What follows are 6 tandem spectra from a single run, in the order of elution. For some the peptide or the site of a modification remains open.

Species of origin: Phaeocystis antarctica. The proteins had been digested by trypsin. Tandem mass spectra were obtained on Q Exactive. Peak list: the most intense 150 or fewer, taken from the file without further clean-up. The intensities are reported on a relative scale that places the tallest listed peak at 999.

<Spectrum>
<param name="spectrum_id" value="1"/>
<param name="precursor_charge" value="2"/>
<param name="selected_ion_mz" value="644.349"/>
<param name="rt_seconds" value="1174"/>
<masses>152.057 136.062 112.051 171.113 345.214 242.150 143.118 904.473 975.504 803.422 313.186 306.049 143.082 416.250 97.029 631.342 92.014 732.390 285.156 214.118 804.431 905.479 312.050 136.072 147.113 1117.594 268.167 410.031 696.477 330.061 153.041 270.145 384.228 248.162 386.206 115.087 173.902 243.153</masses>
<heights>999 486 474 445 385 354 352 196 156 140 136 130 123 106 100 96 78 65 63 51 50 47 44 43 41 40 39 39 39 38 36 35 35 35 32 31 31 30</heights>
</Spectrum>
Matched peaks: 147.113 (y1); 904.473 (y9); 975.504 (y10); 1117.594 (y12); 171.113 (b2); 242.150 (b3); 313.186 (b4); 384.228 (b5); 143.118 (a2); 214.118 (int AAA); 243.153 (b3 13C); 905.479 (y9 13C)
Possible peptides:
1) AVAAAEAKAAAESK - moderate

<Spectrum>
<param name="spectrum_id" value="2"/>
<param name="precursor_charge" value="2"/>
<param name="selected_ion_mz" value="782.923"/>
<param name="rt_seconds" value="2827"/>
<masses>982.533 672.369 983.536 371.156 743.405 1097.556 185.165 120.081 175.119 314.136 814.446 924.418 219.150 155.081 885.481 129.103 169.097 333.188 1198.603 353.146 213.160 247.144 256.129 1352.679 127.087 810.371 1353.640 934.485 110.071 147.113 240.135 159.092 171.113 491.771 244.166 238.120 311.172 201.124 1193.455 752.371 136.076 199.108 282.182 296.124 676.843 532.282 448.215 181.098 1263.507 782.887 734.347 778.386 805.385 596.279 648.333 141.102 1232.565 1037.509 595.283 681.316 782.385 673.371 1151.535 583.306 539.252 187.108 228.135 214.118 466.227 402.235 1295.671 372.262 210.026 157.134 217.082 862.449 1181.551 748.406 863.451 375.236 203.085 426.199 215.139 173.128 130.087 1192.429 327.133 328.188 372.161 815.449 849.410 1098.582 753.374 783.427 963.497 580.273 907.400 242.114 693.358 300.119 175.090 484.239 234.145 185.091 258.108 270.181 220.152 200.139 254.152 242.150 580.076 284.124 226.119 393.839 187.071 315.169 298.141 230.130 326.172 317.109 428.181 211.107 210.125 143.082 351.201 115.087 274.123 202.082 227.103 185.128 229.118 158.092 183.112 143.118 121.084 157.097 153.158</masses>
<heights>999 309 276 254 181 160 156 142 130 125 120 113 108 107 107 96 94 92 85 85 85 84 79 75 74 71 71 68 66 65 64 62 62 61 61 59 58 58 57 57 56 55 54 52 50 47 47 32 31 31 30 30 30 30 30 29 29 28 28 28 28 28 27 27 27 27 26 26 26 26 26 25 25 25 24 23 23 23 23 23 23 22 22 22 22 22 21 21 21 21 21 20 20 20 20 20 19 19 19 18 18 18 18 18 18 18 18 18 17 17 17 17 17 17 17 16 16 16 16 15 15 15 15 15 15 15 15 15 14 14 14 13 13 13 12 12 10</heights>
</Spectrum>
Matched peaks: -
Possible peptides: unknown

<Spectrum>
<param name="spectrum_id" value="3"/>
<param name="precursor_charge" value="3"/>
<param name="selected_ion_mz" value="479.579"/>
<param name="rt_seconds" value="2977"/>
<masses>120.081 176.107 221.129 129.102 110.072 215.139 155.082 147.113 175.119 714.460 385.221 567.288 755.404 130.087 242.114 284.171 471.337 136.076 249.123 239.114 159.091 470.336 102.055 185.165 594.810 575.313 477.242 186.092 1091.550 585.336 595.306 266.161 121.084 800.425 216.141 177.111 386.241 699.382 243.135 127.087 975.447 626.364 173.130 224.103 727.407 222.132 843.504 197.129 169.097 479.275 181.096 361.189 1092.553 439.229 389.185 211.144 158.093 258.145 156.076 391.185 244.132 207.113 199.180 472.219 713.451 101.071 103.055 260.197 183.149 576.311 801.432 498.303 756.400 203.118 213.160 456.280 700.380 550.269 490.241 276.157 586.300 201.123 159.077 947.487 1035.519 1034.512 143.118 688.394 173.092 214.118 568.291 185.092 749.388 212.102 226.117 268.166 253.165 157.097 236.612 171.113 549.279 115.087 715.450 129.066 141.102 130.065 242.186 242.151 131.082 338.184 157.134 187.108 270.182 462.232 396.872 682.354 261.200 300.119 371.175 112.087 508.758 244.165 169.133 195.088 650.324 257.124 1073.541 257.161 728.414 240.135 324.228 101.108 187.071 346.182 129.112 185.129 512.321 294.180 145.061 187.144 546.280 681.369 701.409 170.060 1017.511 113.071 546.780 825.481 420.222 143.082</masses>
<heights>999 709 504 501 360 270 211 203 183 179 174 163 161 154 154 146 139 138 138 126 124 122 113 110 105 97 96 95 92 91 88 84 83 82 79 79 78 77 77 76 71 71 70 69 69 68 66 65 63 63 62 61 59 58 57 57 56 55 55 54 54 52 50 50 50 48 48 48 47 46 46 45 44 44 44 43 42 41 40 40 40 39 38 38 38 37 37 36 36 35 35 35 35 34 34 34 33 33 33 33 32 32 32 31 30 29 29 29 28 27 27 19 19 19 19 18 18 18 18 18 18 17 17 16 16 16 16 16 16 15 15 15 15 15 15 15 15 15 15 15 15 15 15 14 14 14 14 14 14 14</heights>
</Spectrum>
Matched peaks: -
Possible peptides: not identified

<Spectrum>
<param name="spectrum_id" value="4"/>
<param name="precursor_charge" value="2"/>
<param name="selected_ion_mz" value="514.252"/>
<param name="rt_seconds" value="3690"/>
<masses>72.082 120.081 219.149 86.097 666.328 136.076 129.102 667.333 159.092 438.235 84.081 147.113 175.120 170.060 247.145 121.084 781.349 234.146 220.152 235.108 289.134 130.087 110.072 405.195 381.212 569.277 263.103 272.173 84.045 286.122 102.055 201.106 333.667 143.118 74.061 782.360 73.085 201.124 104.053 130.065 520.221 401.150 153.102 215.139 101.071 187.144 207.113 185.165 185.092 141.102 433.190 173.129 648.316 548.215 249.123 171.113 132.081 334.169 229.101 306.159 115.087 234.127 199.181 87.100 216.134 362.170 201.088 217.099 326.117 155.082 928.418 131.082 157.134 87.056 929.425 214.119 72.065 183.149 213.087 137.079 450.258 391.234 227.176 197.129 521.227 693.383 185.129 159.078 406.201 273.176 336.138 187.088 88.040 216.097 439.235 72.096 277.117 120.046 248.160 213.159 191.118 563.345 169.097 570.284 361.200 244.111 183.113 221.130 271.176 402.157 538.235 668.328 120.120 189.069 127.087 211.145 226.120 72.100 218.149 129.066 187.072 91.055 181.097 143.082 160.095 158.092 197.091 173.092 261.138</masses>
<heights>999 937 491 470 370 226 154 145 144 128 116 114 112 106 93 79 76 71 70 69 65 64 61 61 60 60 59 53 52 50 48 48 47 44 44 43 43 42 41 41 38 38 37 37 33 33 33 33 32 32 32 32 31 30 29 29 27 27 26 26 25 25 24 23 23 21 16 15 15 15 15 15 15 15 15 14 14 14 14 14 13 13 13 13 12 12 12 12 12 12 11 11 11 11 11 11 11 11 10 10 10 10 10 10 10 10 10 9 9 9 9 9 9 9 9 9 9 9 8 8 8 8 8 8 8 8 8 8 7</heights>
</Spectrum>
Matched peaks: -
Possible peptides: unidentified

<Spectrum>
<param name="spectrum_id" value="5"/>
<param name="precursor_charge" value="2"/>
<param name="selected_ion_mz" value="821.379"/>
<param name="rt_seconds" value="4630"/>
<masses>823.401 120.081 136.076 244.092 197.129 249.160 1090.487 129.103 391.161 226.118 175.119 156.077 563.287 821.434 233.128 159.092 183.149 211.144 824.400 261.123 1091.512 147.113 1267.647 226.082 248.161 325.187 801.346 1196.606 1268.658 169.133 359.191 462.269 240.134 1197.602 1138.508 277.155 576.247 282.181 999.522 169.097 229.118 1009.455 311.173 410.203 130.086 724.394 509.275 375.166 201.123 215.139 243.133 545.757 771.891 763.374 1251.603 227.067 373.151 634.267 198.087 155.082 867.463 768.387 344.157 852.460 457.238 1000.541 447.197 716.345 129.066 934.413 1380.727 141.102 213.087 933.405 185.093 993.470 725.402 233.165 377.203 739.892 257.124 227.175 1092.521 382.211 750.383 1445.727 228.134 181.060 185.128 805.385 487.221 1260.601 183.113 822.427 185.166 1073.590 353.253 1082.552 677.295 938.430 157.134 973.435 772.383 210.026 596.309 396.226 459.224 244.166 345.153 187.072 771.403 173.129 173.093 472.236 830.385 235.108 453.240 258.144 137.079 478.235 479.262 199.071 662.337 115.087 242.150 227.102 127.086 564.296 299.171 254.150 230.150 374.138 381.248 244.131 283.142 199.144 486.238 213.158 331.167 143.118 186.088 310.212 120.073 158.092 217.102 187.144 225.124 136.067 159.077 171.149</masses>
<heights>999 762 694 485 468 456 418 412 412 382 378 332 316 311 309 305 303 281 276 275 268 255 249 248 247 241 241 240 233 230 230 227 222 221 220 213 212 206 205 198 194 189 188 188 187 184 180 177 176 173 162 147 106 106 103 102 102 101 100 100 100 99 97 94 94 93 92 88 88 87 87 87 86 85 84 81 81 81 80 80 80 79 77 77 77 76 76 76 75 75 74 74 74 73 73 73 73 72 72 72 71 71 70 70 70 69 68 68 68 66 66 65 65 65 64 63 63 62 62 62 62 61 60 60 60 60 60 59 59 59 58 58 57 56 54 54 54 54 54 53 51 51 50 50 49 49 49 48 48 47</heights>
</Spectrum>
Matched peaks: -
Possible peptides: no confident match

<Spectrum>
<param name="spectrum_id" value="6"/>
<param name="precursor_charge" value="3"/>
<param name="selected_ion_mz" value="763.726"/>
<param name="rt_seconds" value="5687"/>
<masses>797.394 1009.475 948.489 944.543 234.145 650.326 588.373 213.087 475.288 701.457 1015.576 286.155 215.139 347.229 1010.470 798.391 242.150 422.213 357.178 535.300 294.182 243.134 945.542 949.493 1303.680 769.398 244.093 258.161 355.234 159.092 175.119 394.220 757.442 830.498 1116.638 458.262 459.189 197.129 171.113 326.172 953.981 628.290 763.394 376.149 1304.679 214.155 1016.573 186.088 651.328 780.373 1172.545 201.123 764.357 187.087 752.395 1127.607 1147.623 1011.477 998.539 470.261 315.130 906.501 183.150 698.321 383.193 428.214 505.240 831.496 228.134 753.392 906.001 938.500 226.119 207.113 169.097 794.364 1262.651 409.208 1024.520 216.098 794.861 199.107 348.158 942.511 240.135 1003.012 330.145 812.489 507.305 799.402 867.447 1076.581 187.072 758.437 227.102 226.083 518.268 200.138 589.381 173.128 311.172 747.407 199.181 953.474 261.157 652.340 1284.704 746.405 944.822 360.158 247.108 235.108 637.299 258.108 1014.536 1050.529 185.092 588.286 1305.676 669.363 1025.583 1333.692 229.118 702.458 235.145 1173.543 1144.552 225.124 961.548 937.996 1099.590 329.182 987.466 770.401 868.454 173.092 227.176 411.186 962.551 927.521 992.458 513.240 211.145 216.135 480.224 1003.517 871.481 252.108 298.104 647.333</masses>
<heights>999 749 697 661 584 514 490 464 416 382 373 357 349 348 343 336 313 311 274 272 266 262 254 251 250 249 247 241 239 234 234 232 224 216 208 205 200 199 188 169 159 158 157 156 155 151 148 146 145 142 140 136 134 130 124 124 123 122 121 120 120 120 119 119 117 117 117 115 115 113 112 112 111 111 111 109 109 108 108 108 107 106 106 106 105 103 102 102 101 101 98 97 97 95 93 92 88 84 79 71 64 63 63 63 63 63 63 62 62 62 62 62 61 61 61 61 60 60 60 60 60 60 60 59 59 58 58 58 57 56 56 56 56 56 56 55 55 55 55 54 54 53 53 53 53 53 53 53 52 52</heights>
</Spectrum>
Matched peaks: -
Possible peptides: unassigned
A peptide near this m/z would explain some peaks: VANHIDFPDYTANELLQISK/3 at m/z 763.39, with 171.113 (b2); 234.145 (y2); 347.229 (y3); 422.213 (b4); 475.288 (y4); 535.300 (b5); 588.373 (y5); 650.326 (b6); 701.457 (y6); 797.394 (b7); 830.498 (y7); 944.543 (y8); 1009.475 (b9); 1015.576 (y9); 1172.545 (b10)